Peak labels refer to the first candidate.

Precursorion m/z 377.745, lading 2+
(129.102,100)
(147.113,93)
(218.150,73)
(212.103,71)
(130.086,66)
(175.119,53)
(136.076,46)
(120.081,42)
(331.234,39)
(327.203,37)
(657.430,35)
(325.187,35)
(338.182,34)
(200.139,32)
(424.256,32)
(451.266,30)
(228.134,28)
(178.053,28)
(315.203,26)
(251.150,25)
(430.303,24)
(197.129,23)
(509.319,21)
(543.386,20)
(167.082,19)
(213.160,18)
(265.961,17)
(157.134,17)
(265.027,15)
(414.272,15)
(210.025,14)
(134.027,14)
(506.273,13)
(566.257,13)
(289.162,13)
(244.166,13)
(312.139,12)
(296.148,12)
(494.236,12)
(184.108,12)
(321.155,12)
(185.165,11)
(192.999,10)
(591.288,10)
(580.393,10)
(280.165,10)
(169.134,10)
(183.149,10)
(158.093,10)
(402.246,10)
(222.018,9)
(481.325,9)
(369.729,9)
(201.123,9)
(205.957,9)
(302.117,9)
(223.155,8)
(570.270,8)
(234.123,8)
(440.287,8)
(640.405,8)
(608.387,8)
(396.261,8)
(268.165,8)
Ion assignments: 147.113 (y_1), 218.150 (y_2), 331.234 (y_3), 430.303 (y_4), 543.386 (y_5), 657.430 (y_6), 212.103 (b_2), 325.187 (b_3), 424.256 (b_4), 129.102 (y_1-H2O), 130.086 (y_1-NH3), 200.139 (y_2-H2O), 201.123 (y_2-NH3), 640.405 (y_6-NH3), 184.108 (a_2), 396.261 (a_4), 327.203 (internal-NIV), 440.287 (internal-NIVI)
Plausible peptides:
1) PNIVIAK (confidence 99%)
Monoisotopic mass: 753.4749 Da; Share of listed intensity explained: 48%; Backbone bonds with an ion: 6 of 6; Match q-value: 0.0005; From protein: Protein disulfide-isomerase A3 (PDIA3, P30101); Residues: 427-433; Observed mass: 753.475 Da; Cleavage: one end was not made by the enzyme; Residues whose order the peaks leave open: none

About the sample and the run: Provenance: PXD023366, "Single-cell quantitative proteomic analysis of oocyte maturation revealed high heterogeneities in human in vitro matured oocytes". In terms of species, the sample is from Homo sapiens. Sample details: material: oocyte (single cell); time: metaphase II; treatment: in vitro maturation. Peptides were produced with trypsin as the protease. Spectra were acquired by HCD fragmentation; the instrument was Q Exactive HF.